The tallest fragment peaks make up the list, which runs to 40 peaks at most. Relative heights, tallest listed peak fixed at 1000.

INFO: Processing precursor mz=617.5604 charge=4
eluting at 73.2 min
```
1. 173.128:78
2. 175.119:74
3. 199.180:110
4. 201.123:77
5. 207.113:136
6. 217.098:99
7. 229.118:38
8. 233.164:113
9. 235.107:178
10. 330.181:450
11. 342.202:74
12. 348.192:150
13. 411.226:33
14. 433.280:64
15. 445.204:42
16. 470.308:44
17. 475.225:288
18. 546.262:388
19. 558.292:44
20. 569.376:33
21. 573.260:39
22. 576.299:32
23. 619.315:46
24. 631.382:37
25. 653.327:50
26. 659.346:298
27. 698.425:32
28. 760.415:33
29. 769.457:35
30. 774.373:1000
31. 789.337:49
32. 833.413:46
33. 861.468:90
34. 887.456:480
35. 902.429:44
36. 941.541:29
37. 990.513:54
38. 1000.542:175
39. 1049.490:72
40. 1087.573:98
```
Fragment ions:
m/z 631.382: y5+
m/z 760.415: y6+
m/z 861.468: y7+
m/z 990.513: y8+
m/z 653.327: y11++
m/z 348.192: b3+
m/z 619.315: b5+
m/z 833.413: b7+
m/z 1049.490: b9+
m/z 774.373: b20+++
m/z 330.181: b3-H2O+
m/z 902.429: b8-H2O+
m/z 233.164: a2+
m/z 173.128: LS-CO internal
m/z 201.123: LS internal
m/z 229.118: DL internal
Potential peptides: {"FLSRDVDSEISDLETEIENKK": 0.98}
Formula: C105H171N27O41; Calculated monoisotopic mass: 2466.2126 Da; Error: -0.0 ppm; Intensity explained: 45%; Bond coverage: 10 of 20; Precursor neutral mass: 2466.212 Da; Order not fixed by the main ion series: F1-S3, R4-D5, V6-D7, S8-E9, S11-L13, I17-K20
Likely interfering peptide: FSLIDLAGNER, charge 2, m/z 617.82; its peaks: y1+ 175.119, b2+ 235.107, y4+ 475.225, y5+ 546.262, b5+ 576.299, y6+ 659.346, y8+ 887.456, y9+ 1000.542, y10+ 1087.573

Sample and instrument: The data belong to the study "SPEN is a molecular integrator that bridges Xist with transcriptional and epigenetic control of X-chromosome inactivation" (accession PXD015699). The sample under study is from Mus musculus. The proteins were cleaved with trypsin. The mass spectrometer used was Q Exactive HF-X, with HCD as the fragmentation method.